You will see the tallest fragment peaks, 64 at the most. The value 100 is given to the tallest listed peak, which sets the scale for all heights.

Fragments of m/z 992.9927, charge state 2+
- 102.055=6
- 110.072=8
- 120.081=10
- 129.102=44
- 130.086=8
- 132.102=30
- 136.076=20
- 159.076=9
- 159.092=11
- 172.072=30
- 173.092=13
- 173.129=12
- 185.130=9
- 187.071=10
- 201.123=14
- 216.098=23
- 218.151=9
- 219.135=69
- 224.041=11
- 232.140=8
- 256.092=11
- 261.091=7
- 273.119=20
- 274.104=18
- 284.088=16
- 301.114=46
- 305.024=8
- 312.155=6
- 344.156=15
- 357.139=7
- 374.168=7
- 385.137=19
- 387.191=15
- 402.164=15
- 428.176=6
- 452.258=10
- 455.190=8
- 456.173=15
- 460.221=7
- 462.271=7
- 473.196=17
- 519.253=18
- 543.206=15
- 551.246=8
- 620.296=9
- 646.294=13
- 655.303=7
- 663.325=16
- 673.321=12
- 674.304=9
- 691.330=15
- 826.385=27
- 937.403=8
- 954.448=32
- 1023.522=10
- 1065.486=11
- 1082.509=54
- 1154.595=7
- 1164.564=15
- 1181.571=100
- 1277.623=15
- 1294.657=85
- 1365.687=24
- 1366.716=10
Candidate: KSFNWYQQVIATNGESL
Certainty: 50%
Also possible: KSFNWYQQVIATNGESI - 50%
Observed mass: 1983.971 Da
Assigned peaks under the best match: 1181.571 -> b9; 1294.657 -> b10; 219.135 -> y2; 1082.509 -> b8; 301.114 -> NGE internal; 954.448 -> b7; 172.072 -> NG internal; 132.102 -> y1; 826.385 -> b6; 1365.687 -> b11; 216.098 -> TN internal; 136.076 -> imm(Y); 273.119 -> TNG internal; 274.104 -> GES internal; 663.325 -> b5; 1277.623 -> b10-NH3; 402.164 -> TNGE internal; 344.156 -> ATNG internal; 1164.564 -> b9-NH3; 387.191 -> y4-H2O; 691.330 -> y7; 201.123 -> y2-H2O; 173.092 -> AT internal; 646.294 -> b5-NH3; 673.321 -> y7-H2O; 159.092 -> imm(W); 1065.486 -> b8-NH3; 256.092 -> GES-H2O internal; 187.071 -> GE internal; 120.081 -> imm(F); 620.296 -> y6; 159.076 -> GE-CO internal; 185.130 -> IA internal; 674.304 -> y7-NH3; 460.221 -> b4-NH3; 102.055 -> imm(E)

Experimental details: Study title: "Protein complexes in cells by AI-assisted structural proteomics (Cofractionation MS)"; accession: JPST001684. Sample: Bacillus subtilis subsp. subtilis str. 168. Peptides were produced with trypsin as the protease. Spectrometer: Q Exactive.